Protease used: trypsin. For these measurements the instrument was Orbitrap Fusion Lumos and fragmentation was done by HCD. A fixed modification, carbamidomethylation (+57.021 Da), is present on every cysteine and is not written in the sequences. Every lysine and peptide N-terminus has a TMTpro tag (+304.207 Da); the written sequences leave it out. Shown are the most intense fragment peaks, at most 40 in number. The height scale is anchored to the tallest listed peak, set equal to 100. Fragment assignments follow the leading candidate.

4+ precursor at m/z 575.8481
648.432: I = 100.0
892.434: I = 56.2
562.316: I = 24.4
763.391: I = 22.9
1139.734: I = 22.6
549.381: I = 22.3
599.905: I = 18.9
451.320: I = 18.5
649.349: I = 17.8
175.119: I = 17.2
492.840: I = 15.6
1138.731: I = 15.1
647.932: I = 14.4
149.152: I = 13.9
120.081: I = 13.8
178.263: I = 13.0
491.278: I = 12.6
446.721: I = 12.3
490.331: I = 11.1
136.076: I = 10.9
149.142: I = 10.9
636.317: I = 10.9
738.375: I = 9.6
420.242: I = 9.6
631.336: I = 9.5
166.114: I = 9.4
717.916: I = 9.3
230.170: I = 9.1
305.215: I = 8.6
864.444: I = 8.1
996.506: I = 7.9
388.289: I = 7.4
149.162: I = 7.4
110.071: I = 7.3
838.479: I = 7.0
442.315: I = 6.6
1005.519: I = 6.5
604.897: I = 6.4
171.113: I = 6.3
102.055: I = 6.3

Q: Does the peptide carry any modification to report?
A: None to report.

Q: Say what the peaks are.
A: 102.055 immonium E | 305.215 whole tag | 420.242 b1 | 442.315 y2^2+ | 451.320 y1 | 491.278 b2 | 492.840 y3^2+ | 549.381 y4^2+ | 562.316 b3 | 599.905 y5^2+ | 631.336 b4-18 | 648.432 y6^2+ | 649.349 b4 | 763.391 b5 | 864.444 a6 | 892.434 b6 | 1005.519 b7

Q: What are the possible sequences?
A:
1. DAASNEIPTLTKK	confident

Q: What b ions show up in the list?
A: b1, b2, b3, b4, b5, b6 and b7.